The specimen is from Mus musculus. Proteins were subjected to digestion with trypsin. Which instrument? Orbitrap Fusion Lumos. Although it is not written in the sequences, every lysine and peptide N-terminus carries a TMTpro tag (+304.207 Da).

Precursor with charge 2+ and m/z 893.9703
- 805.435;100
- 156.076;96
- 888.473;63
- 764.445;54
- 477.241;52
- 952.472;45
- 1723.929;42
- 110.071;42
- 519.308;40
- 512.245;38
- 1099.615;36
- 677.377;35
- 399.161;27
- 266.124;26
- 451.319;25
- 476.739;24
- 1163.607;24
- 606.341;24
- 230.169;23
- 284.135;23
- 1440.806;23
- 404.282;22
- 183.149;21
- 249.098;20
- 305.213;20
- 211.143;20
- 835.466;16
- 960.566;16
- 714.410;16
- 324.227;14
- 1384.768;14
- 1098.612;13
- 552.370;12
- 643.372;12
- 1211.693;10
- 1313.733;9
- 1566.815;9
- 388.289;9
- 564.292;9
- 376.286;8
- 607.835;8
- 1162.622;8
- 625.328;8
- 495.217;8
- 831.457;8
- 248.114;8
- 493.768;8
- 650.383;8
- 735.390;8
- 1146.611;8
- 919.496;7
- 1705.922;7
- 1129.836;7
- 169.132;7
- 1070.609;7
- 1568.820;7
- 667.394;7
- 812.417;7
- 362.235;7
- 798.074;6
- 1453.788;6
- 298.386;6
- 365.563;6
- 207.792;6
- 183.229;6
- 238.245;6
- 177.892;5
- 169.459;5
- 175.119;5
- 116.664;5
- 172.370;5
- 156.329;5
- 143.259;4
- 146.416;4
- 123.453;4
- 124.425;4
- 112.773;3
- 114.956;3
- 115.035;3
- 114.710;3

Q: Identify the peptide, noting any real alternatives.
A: VDSAQM(+15.99)PLILDQH (prob. 99%)

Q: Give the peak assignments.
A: immonium H (110.071), y1 (156.076), int PL-CO (183.149), int PL (211.143), y2-H2O (266.124), y2 (284.135), intact tag (305.213), int PLI (324.227), a1 (376.286), y3 (399.161), b1 (404.282), y4-NH3 (495.217), y4 (512.245), b2 (519.308), b3 (606.341), y5 (625.328), b4 (677.377), b5 (805.435), y7 (835.466), b6-CH4SO (888.473), b6 (952.472), b8-CH4SO (1098.612), b9-CH4SO (1211.693)

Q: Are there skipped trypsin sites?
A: There are none.

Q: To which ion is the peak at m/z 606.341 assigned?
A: What appears at m/z 606.341 is b3, namely the first 3 residues (VDS), charge 1+.

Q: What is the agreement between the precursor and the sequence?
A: Theoretical m/z = 893.9701, thus error = +0.3 ppm.